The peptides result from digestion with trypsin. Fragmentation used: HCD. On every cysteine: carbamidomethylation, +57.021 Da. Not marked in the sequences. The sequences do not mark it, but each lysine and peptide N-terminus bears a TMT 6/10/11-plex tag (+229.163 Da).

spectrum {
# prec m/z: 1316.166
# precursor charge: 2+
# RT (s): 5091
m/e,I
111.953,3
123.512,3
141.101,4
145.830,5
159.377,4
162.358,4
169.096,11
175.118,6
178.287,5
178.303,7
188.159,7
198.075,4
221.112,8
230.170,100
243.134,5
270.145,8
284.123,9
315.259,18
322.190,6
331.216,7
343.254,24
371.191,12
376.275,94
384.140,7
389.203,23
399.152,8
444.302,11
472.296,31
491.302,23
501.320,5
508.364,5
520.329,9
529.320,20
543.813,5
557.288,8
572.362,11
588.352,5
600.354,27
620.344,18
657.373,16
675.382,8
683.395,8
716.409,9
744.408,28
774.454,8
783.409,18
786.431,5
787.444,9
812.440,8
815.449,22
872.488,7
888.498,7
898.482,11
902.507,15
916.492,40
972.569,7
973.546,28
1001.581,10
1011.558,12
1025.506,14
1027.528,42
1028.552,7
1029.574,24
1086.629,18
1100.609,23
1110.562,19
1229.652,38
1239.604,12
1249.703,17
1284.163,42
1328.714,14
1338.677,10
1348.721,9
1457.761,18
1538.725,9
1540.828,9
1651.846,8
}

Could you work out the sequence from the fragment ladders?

Precursor at m/z 1316.166 and 2+, hence neutral mass 2630.317 Da.

y ions read from the C-terminal end; the starting point is water plus a proton (19.018):
y1 376.275: +357.257 = K(+229.16)
y2 491.302: +115.027 = D
y3 620.344: +129.042 = E
y4 783.409: +163.065 = Y
y6 1027.528: +244.119 = a gap that could be F + P, or L/I + M
Going from the last y ion to the whole peptide (MH+): 1603.80 = a stretch of undetermined residues

b ions in order from the N-terminus, measured from a proton (1.007):
b1 343.254: +342.247 = L/I with the terminal +229.16
b2 472.296: +129.042 = E
b3 529.320: +57.024 = G
b4 600.354: +71.034 = A
b5 657.373: +57.019 = G
b6 744.408: +87.035 = S
b7 815.449: +71.041 = A
b8 916.492: +101.043 = T
b9 1029.574: +113.082 = L/I
b10 1100.609: +71.035 = A
b11 1229.652: +129.043 = E
b12 1328.714: +99.062 = V
b13 1457.761: +129.047 = E

Between the cleavages of b 1457.761 and y 1027.528, by the precursor mass: 147.04 = M(+15.99)

These steps get as far as LEGAGSATLAEVEM[+15.9949][gap 244.119]YEDK, leaving the gaps open. Each L may be isoleucine.

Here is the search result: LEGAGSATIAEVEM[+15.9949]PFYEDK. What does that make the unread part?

Gap 244.119 -> PF (244.121)
Total: 2630.319 Da calculated, 2630.317 Da from the precursor.

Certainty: 0.99
Fragment ions: y1 +K at 376.275, y2 +D at 491.302, y3 +E at 620.344, y4 +Y at 783.409, y6 +PF at 1027.528, b1 +L at 343.254, b2 +E at 472.296, b3 +G at 529.320, b4 +A at 600.354, b5 +G at 657.373, b6 +S at 744.408, b7 +A at 815.449, b8 +T at 916.492, b9 +I at 1029.574, b10 +A at 1100.609, b11 +E at 1229.652, b12 +V at 1328.714, b13 +E at 1457.761, y7-CH4SO at 1110.562, y8-CH4SO at 1239.604, y9-CH4SO at 1338.677, y12-CH4SO at 1651.846, b8-H2O at 898.482, b9-H2O at 1011.558, a1 at 315.259, a2 at 444.302, a3 at 501.320, a4 at 572.362, a6 at 716.409, a7 at 787.444, a8 at 888.498, a9 at 1001.581, p-CH4SO 2+ at 1284.163, tag ion at 230.170